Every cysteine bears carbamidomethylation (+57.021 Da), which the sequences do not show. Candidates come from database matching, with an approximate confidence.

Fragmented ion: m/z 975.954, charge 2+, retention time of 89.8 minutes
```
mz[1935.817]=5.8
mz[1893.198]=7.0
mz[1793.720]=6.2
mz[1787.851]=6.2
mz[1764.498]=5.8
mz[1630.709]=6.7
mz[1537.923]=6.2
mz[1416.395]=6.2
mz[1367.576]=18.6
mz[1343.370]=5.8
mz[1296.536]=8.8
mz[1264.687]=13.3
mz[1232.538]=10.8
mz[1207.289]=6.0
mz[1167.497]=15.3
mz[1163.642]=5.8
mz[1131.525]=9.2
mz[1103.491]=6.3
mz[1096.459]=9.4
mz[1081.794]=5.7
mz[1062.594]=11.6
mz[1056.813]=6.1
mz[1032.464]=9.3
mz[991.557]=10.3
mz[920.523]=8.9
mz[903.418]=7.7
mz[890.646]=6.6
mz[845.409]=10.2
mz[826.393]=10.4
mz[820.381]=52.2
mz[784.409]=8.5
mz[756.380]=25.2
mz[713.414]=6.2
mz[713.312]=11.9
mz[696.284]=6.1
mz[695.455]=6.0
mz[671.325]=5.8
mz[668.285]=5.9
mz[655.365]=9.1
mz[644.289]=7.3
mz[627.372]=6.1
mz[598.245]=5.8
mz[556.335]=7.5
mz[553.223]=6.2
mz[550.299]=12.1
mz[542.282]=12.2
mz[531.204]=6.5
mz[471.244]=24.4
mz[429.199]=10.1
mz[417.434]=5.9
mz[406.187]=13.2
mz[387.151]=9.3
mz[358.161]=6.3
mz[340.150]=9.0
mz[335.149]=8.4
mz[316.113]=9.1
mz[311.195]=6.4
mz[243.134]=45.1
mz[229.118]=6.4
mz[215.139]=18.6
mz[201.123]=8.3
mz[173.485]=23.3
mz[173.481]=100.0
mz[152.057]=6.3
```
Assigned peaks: y(2) = 335.149, y(3) = 406.187, y(4) = 553.223, y(7) = 820.381, y(9) = 1096.459, y(10) = 1167.497, y(11) = 1296.536, y(12) = 1367.576, b(2) = 243.134, b(4) = 471.244, b(6) = 655.365, b(7) = 784.409, b(10) = 1131.525, y(7)-64 = 756.380, y(8)-64 = 903.418, y(9)-64 = 1032.464, y(10)-64 = 1103.491, y(11)-64 = 1232.538, a(2) = 215.139, a(6) = 627.372, internal-EID-18 = 340.150, internal-EID = 358.161, internal-DLAE = 429.199
Suggested sequence: LEIDLAEAEM[+15.9949]PGLM[+15.9949]ACR - secure, 98%
Mods: oxidation on M10 and oxidation on M14
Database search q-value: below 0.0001
Source protein: Adenosylhomocysteinase (CHLRE_03g204250v5, A8IXE0)
Residues: 26-42
Measured neutral mass: 1949.893 Da
Residues whose order the peaks leave open: L1-E2, I3-D4, E9-M10, P11-L13, C16-R17

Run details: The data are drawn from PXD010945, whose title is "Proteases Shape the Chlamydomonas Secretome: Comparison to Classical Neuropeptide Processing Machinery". Sample organism: Chlamydomonas reinhardtii. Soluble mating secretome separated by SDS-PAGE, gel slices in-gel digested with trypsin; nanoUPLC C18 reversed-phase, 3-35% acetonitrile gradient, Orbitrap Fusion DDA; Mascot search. Enzymatic digestion was performed using trypsin. MS2 spectra: HCD, acquired on Orbitrap Fusion.